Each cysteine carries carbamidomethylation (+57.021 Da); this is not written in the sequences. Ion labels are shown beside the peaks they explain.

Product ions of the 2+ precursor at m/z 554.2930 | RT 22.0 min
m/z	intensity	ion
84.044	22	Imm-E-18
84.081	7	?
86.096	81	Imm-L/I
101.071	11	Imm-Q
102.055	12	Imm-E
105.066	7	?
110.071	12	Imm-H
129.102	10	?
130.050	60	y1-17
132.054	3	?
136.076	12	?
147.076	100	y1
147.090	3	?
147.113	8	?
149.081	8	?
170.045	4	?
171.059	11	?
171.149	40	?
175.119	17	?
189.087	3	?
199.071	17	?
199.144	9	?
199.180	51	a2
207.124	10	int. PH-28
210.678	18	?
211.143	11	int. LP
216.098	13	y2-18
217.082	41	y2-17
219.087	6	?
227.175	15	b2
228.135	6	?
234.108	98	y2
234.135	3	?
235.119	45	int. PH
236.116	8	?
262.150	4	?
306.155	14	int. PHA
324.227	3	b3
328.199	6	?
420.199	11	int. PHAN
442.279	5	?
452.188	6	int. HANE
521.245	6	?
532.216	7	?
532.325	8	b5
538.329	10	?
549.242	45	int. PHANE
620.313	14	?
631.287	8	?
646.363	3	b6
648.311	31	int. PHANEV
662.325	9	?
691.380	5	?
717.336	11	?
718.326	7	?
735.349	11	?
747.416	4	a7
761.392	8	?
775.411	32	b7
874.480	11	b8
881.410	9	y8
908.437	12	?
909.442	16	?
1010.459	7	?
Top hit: LLPHANEVSQ (confidence 0.99)
Formula: C48H78N14O16
Error: -0.5 ppm
Bond coverage: 7 of 9
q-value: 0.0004
Taxon: Homo sapiens
Cleavage: one end was not made by the enzyme

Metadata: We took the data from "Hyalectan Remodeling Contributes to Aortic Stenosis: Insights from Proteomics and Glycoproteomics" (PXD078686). The sample analysed here came from Homo sapiens. Conditions of this sample: material: aortic valve leaflet; extract: 4 M guanidine hydrochloride extract (core matrisome), deglycosylated. Protein cleavage by trypsin. Fragmentation: HCD; instrument: Q Exactive HF.